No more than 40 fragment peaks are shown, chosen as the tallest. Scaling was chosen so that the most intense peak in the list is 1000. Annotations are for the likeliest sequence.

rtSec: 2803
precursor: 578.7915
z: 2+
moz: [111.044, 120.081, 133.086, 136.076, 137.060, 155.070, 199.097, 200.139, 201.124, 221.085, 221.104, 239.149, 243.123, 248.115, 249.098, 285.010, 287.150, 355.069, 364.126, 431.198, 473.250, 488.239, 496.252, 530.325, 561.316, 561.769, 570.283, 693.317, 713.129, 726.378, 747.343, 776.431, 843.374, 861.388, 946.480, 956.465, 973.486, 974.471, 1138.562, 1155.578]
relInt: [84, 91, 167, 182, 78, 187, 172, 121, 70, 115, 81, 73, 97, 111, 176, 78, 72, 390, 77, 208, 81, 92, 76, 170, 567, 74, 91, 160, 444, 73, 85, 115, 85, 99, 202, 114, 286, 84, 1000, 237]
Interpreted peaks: 776.431 -> y7+ | 496.252 -> b9++ | 248.115 -> b2-H2O+ | 249.098 -> b2-NH3+ | 364.126 -> b3-NH3+ | 747.343 -> b7-NH3+ | 861.388 -> b8-NH3+ | 431.198 -> b8-NH3++ | 973.486 -> b9-H2O+ | 974.471 -> b9-NH3+ | 570.283 -> precursor-NH3++ | 120.081 -> immonium F
Ranked matches:
  QHDGPTKNLF (confidence 60%)
Observed mass: 1155.568 Da

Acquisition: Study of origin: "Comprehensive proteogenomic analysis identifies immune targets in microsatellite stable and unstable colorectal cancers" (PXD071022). The sample was sourced from Homo sapiens. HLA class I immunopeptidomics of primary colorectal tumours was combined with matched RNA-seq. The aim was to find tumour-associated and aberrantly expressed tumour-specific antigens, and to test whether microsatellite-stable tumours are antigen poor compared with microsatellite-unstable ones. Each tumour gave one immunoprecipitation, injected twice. Experimental condition: material: primary tumor tissue (colon); clinical group: colorectal adenocarcinoma; extract: HLA class I peptides (W6/32 immunoprecipitation). Take into account that no protease digestion was applied to these peptides. Measured on Orbitrap Ascend.